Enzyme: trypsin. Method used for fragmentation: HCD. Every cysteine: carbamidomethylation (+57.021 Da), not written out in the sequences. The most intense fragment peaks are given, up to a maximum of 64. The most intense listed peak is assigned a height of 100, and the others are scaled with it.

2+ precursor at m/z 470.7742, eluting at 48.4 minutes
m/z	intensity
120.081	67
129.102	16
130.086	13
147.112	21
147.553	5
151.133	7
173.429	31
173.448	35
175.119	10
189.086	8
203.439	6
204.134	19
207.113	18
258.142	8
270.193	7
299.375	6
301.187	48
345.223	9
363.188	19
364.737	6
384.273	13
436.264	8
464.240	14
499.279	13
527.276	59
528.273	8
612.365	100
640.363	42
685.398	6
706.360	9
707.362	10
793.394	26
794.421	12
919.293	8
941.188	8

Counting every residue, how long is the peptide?
Residues: 8.

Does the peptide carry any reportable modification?
No modifications to list.

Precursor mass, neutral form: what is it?
The m/z less the proton mass (1.00728), all multiplied by 2, is 939.534 Da.

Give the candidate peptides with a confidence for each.
RIPCIPGK
Confidence: confident, 99%

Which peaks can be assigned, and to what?
129.102,y(1)-H2O
130.086,y(1)-NH3
147.112,y(1)
204.134,y(2)
270.193,b(2)
301.187,y(3)
499.279,a(4)
527.276,b(4)
612.365,a(5)
640.363,b(5)
794.421,b(7)

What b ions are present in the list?
b2, b4, b5 and b7.